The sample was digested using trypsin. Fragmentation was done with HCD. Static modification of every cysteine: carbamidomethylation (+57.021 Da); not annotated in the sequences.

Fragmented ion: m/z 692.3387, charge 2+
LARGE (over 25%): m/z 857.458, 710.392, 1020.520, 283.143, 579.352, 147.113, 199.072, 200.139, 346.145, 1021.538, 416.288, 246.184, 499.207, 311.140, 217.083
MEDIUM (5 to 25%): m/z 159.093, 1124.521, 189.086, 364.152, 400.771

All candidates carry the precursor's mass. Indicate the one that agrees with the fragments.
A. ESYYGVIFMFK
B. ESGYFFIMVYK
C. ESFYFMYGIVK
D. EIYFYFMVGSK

C.

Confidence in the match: secure, 99%
Interpreted peaks:
| m/z | ion |
|---|---|
| 147.113 | y1+ |
| 189.086 | a2+ |
| 199.072 | b2-H2O+ |
| 217.083 | b2+ |
| 246.184 | y2+ |
| 283.143 | internal-FY-CO |
| 311.140 | internal-FY |
| 346.145 | b3-H2O+ |
| 364.152 | b3+ |
| 416.288 | y4+ |
| 579.352 | y5+ |
| 710.392 | y6+ |
| 857.458 | y7+ |
| 1020.520 | y8+ |